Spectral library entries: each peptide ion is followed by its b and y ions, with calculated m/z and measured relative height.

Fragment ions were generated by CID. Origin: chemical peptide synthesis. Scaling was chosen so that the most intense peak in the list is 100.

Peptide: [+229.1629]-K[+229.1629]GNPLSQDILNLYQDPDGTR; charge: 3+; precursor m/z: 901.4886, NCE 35
333.188 (17)(y3)  379.750 (6)(b3 2+)  428.276 (3)(b4 2+)  484.818 (8)(b5 2+)  528.334 (8)(b6 2+)
545.268 (55)(y5)  587.428 (3)(b1)  592.364 (6)(b7 2+)  644.450 (1)(b2)  649.877 (69)(b8 2+)
660.295 (7)(y6)  706.419 (45)(b9 2+)  758.492 (9)(b3)  762.961 (43)(b10 2+)  788.353 (10)(y7)
819.983 (34)(b11 2+)  855.545 (3)(b4)  867.918 (2)(y15 2+)  876.525 (43)(b12 2+)  951.417 (29)(y8)
958.056 (19)(b13 2+)  968.629 (5)(b5)  1022.086 (20)(b14 2+)  1055.661 (3)(b6)  1064.501 (11)(y9)
1079.599 (100)(b15 2+)  1128.125 (1)(b16 2+)  1178.544 (22)(y10)  1183.720 (2)(b7)  1185.639 (21)(b17 2+)
1264.673 (1)(b19 2+)  1291.628 (13)(y11)  1298.747 (4)(b8)  1404.712 (6)(y12)  1411.831 (3)(b9)
1519.739 (2)(y13)  1524.915 (2)(b10)  1647.797 (1)(y14)  1734.829 (2)(y15)

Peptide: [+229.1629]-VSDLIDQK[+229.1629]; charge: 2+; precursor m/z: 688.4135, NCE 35
329.239 (12)(b1)  376.276 (9)(y1)  416.271 (5)(b2)  504.334 (93)(y2)  531.298 (63)(b3)
619.361 (16)(y3)  644.382 (15)(b4)  732.445 (10)(y4)  757.466 (14)(b5)  845.529 (49)(y5)
872.493 (100)(b6)  960.556 (6)(y6)  1000.551 (6)(b7)  1047.588 (23)(y7)

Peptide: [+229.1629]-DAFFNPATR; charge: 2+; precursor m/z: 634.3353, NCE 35
276.167 (2)(y2)  345.197 (42)(b1)  347.204 (3)(y3)  416.234 (18)(b2)  426.722 (15)(y7 2+)
444.257 (22)(y4)  462.240 (3)(y8 2+)  558.299 (11)(y5)  563.303 (38)(b3)  705.368 (23)(y6)
710.371 (26)(b4)  824.414 (100)(b5)  852.436 (28)(y7)  921.467 (6)(b6)  923.473 (64)(y8)
992.504 (21)(b7)  1093.552 (18)(b8)

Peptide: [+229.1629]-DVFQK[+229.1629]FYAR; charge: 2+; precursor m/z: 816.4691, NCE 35
345.197 (12)(b1)  409.219 (2)(y3)  444.266 (5)(b2)  521.306 (1)(y6 2+)  538.829 (4)(b5 2+)
556.288 (4)(y4)  591.334 (4)(b3)  594.840 (4)(y7 2+)  612.363 (10)(b6 2+)  644.374 (100)(y8 2+)
693.895 (15)(b7 2+)  719.393 (4)(b4)  729.413 (16)(b8 2+)  913.546 (6)(y5)  1041.604 (6)(y6)
1076.651 (4)(b5)  1188.673 (11)(y7)  1223.719 (3)(b6)  1287.741 (10)(y8)  1386.782 (3)(b7)
1457.819 (8)(b8)

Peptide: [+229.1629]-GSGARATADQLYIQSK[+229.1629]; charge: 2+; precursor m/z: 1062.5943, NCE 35
376.276 (5)(y1)  463.308 (12)(y2)  502.282 (2)(b4)  508.770 (2)(b9 2+)  591.366 (11)(y3)
629.341 (4)(b11 2+)  658.383 (2)(b5)  698.388 (2)(y10 2+)  704.450 (11)(y4)  710.873 (4)(b12 2+)
729.421 (1)(b6)  733.906 (2)(y11 2+)  767.415 (4)(b13 2+)  811.957 (4)(y12 2+)  830.468 (4)(b7)
831.444 (5)(b14 2+)  847.475 (2)(y13 2+)  867.514 (13)(y5)  874.960 (6)(b15 2+)  875.986 (5)(y14 2+)
901.505 (5)(b8)  919.502 (5)(y15 2+)  980.598 (7)(y6)  1016.532 (100)(b9)  1108.656 (72)(y7)
1144.591 (5)(b10)  1223.683 (5)(y8)  1257.675 (7)(b11)  1294.720 (2)(y9)  1395.768 (2)(y10)
1420.738 (8)(b12)  1466.805 (7)(y11)  1533.822 (13)(b13)  1661.881 (9)(b14)  1748.913 (5)(b15)
1750.965 (2)(y14)

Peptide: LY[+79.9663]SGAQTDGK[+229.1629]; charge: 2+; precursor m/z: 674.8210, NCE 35
357.121 (51)(b2)  376.276 (10)(y1)  389.219 (1)(y5 2+)  433.297 (61)(y2)  444.153 (25)(b3)
496.764 (7)(y8 2+)  501.174 (9)(b4)  548.324 (52)(y3)  572.212 (29)(b5)  618.279 (8)(y9 2+)
649.372 (97)(y4)  700.270 (33)(b6)  777.430 (50)(y5)  801.318 (13)(b7)  848.468 (15)(y6)
905.489 (38)(y7)  916.345 (30)(b8)  973.366 (4)(b9)  992.521 (100)(y8)

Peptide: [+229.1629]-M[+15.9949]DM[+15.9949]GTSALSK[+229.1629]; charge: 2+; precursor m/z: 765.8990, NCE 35
376.276 (1)(y1)  463.308 (2)(y2)  492.233 (4)(b2)  576.392 (1)(y3)  647.429 (1)(y4)
734.461 (100)(y5)  892.530 (2)(y7)  1039.566 (5)(y8)

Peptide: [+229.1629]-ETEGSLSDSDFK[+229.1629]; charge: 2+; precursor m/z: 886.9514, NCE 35
359.213 (12)(b1)  376.276 (9)(y1)  460.260 (7)(b2)  523.344 (100)(y2)  589.303 (20)(b3)
638.371 (4)(y3)  646.325 (6)(b4)  707.849 (2)(y11 2+)  725.403 (71)(y4)  733.357 (14)(b5)
840.430 (10)(y5)  846.441 (14)(b6)  927.462 (19)(y6)  933.473 (8)(b7)  1040.546 (7)(y7)
1048.500 (70)(b8)  1127.578 (6)(y8)  1135.532 (3)(b9)  1184.600 (25)(y9)  1250.559 (82)(b10)
1313.642 (6)(y10)  1397.627 (6)(b11)  1414.690 (13)(y11)

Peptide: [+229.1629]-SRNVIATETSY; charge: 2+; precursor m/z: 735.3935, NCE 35
269.113 (7)(y2)  317.202 (1)(b1)  370.161 (3)(y3)  400.253 (9)(b5 2+)  435.772 (15)(b6 2+)
473.303 (4)(b2)  486.295 (17)(b7 2+)  499.203 (1)(y4)  550.817 (100)(b8 2+)  577.296 (2)(y10 2+)
587.346 (25)(b3)  600.251 (3)(y5)  601.341 (68)(b9 2+)  644.857 (66)(b10 2+)  671.288 (3)(y6)
686.415 (11)(b4)  784.372 (2)(y7)  799.499 (29)(b5)  870.536 (25)(b6)  971.584 (13)(b7)
1100.626 (25)(b8)  1153.585 (1)(y10)  1201.674 (9)(b9)  1288.706 (3)(b10)

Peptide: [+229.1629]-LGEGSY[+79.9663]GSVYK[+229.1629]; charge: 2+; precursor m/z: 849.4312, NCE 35
343.254 (30)(b1)  376.276 (82)(y1)  400.276 (25)(b2)  529.318 (100)(b3)  539.339 (65)(y2)
585.276 (2)(y8 2+)  586.340 (21)(b4)  638.407 (17)(y3)  649.797 (7)(y9 2+)  673.372 (13)(b5)
678.308 (10)(y10 2+)  725.440 (9)(y4)  782.461 (39)(y5)  916.401 (13)(b6)  973.423 (8)(b7)
1025.491 (17)(y6)  1060.455 (6)(b8)  1112.523 (19)(y7)  1159.523 (16)(b9)  1169.544 (91)(y8)
1298.587 (2)(y9)  1322.587 (49)(b10)  1355.608 (41)(y10)

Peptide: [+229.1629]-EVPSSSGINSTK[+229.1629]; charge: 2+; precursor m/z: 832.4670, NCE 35
359.213 (33)(b1)  376.276 (6)(y1)  458.281 (36)(b2)  477.323 (4)(y2)  555.334 (2)(b3)
564.355 (6)(y3)  603.830 (4)(y10 2+)  642.366 (2)(b4)  653.364 (3)(y11 2+)  678.398 (11)(y4)
729.398 (3)(b5)  791.482 (2)(y5)  816.430 (4)(b6)  848.504 (7)(y6)  873.452 (3)(b7)
935.536 (8)(y7)  986.536 (7)(b8)  1022.568 (5)(y8)  1100.578 (5)(b9)  1109.600 (4)(y9)
1187.611 (4)(b10)  1206.653 (100)(y10)  1288.658 (4)(b11)  1305.721 (14)(y11)

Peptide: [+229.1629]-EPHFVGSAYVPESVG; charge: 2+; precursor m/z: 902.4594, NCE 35
359.213 (2)(b1)  488.235 (37)(y5)  492.261 (1)(b7 2+)  527.780 (6)(b8 2+)  587.304 (4)(y6)
593.324 (3)(b3)  609.311 (23)(b9 2+)  658.845 (29)(b10 2+)  707.372 (2)(b11 2+)  740.393 (6)(b4)
750.367 (1)(y7)  771.893 (14)(b12 2+)  815.409 (12)(b13 2+)  839.461 (9)(b5)  864.943 (7)(b14 2+)
965.457 (1)(y10)  983.515 (2)(b7)  1054.552 (6)(b8)  1064.526 (1)(y11)  1217.615 (14)(b9)
1316.684 (100)(b10)  1445.706 (2)(y14)